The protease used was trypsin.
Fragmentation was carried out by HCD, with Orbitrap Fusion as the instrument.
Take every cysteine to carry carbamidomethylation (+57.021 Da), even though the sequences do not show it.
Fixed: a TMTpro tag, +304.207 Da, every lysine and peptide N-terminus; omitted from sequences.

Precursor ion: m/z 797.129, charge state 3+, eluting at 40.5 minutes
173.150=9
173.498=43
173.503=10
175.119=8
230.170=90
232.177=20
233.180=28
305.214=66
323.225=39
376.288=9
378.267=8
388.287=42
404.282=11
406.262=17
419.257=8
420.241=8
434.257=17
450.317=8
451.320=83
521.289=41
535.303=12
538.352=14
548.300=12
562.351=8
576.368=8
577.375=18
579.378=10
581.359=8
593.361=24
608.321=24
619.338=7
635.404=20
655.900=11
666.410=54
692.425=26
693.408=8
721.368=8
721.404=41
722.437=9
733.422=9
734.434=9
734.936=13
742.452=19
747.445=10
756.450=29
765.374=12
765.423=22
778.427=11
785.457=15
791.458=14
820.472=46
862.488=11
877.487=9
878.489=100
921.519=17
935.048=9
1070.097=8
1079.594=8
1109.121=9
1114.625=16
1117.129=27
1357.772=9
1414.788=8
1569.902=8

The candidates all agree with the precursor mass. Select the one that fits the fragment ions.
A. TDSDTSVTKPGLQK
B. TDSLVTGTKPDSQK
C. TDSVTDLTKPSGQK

Answer: B
The b and y ion matches total 6 for A, 18 for B and 10 for C.

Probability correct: 99%
Fragment ions: 305.214 is whole tag | 378.267 is a1 | 406.262 is b1 | 451.320 is y1 | 521.289 is b2 | 562.351 is y2-NH3 | 579.378 is y2 | 608.321 is b3 | 655.900 is y6++ | 666.410 is y3 | 692.425 is internal TGTK | 693.408 is a4 | 721.404 is b4 | 734.936 is y8++ | 747.445 is b9-H2O++ | 756.450 is b9++ | 785.457 is y9++ | 791.458 is precursor-NH3+++ | 820.472 is b5 | 862.488 is b11++ | 878.489 is y5 | 921.519 is b6 | 935.048 is y12++ | 1079.594 is b8 | 1569.902 is y9